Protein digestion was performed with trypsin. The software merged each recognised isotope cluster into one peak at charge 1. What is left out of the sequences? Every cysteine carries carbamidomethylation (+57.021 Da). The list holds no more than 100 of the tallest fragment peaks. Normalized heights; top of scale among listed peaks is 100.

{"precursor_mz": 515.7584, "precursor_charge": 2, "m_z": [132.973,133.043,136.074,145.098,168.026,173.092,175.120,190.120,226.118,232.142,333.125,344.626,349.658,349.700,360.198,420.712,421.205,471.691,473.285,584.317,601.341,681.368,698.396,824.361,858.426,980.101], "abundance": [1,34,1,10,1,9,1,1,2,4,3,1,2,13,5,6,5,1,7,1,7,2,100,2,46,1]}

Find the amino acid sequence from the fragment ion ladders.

Precursor m/z = 515.7584, charge = 2+, neutral mass = 1029.502 Da.

y-ion ladder, read starting at the C-terminus, from H2O plus a proton (19.018):
y1 175.120: +156.102 = R
y2 232.142: +57.022 = G
y3 360.198: +128.056 = Q
y4 473.285: +113.087 = L/I
y5 601.341: +128.056 = Q
y6 698.396: +97.055 = P
y7 858.426: +160.030 = C(+57.02)
Going from the last y ion to the whole peptide (MH+): 172.08 = possibly A + T (order not shown)

In the b series, reading runs from the N-terminus and begins at a proton (1.007):
b2 173.092: +172.085 = possibly A + T (order not shown)
b3 333.125: +160.033 = C(+57.02)

Partial sequence: <172.085>CPQLQGR. L = Leu or Ile.

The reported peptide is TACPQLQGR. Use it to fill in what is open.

172.085 = TA (calculated 172.085)
Peptide mass: 1029.503 Da (calculated).

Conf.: 99%
Assigned peaks:
y1	175.120
y2	232.142
y3	360.198
y4	473.285
y5	601.341
y6	698.396
y6²⁺	349.700
y7	858.426
b2	173.092
b3	333.125
y5-NH3	584.317
y6-NH3	681.368
y7-NH3²⁺	421.205
a2	145.098
internal PQ	226.118
immonium C(cam)	133.043